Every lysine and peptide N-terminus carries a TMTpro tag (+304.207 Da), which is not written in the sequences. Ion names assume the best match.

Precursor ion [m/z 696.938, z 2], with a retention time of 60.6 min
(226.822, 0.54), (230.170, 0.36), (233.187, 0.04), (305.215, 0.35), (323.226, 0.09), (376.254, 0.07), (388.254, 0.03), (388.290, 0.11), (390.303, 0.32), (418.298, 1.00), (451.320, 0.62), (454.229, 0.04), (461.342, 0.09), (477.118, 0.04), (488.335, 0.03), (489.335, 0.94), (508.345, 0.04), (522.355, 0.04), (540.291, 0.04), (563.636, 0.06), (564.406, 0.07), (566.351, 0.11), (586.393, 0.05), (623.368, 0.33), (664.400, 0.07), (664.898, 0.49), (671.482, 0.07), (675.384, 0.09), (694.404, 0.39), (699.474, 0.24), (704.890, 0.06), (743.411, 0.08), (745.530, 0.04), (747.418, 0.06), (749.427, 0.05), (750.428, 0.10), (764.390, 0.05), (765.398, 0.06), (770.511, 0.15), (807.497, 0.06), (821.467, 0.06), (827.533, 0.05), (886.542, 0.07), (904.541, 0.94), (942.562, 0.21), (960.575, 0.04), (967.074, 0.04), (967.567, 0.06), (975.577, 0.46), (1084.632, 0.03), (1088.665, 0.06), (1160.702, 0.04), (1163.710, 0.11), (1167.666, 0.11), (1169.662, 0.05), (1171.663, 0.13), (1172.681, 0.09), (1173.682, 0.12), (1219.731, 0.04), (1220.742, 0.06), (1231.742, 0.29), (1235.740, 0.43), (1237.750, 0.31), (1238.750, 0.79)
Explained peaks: 451.320 (y1), 566.351 (y2), 623.368 (y3), 694.404 (y4), 807.497 (y5), 904.541 (y6), 975.577 (y7), 418.298 (b1), 489.335 (b2), 586.393 (b3), 699.474 (b4), 770.511 (b5), 827.533 (b6), 942.562 (b7), 886.542 (y6-H2O), 390.303 (a1), 461.342 (a2), 671.482 (a4), 454.229 (int(PIAGD)), 305.215 (cleaved tag)
Proposed sequence: LAPIAGDK
How sure: very high
Other candidates: n/a
Explained intensity: 54%
Order not fixed by the main ion series: none

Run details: Proteins were proteolysed with trypsin. Acquired on Orbitrap Fusion Lumos.